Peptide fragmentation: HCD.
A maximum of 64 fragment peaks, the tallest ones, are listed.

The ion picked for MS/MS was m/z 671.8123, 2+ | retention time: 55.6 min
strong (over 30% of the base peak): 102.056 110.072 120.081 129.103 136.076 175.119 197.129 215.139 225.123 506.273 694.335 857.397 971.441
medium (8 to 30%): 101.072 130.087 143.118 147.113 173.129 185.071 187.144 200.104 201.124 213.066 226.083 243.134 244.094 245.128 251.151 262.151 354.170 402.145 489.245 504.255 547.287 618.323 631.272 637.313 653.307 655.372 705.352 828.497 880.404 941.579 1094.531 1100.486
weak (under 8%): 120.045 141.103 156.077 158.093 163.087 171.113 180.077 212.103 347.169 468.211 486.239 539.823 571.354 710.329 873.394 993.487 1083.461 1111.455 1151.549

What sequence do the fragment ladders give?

The precursor ion at m/z 671.8123 carries charge 2+, so its neutral mass is 1341.610 Da.

Take water plus a proton (19.018) as the start and read the y series from the C-terminus:
y1 175.119: +156.101 = R
y2 262.151: +87.032 = S
y4 506.273: +244.122 = tentatively F + P, or L/I + M, order unknown
y5 637.313: +131.040 = M
y6 694.335: +57.022 = G
y7 857.397: +163.062 = Y
y8 971.441: +114.044 = N
y9 1100.486: +129.045 = E
From: last y ion; to: whole peptide (MH+); difference: 242.13 = tentatively E + L/I, or K + N, order unknown

Result: {242.13}ENYGM{244.122}SR, incomplete where a mass is shown.

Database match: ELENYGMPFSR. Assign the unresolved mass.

EL weighs 242.127, for the gap of 242.13.
PF weighs 244.121, for the gap of 244.122.
Whole peptide: calculated 1341.602 Da, measured 1341.610.

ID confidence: highly likely
Fragment annotation:
* 102.056 = a(1)
* 120.081 = imm(F)
* 136.076 = imm(Y)
* 158.093 = y(1)-NH3
* 175.119 = y(1)
* 215.139 = a(2)
* 225.123 = b(2)-H2O
* 226.083 = internal EN-H2O
* 243.134 = b(2)
* 244.094 = internal EN
* 245.128 = y(2)-NH3
* 262.151 = y(2)
* 354.170 = b(3)-H2O
* 468.211 = b(4)-H2O
* 489.245 = y(4)-NH3
* 506.273 = y(4)
* 631.272 = b(5)-H2O
* 637.313 = y(5)
* 694.335 = y(6)
* 857.397 = y(7)
* 971.441 = y(8)
* 1083.461 = y(9)-NH3
* 1100.486 = y(9)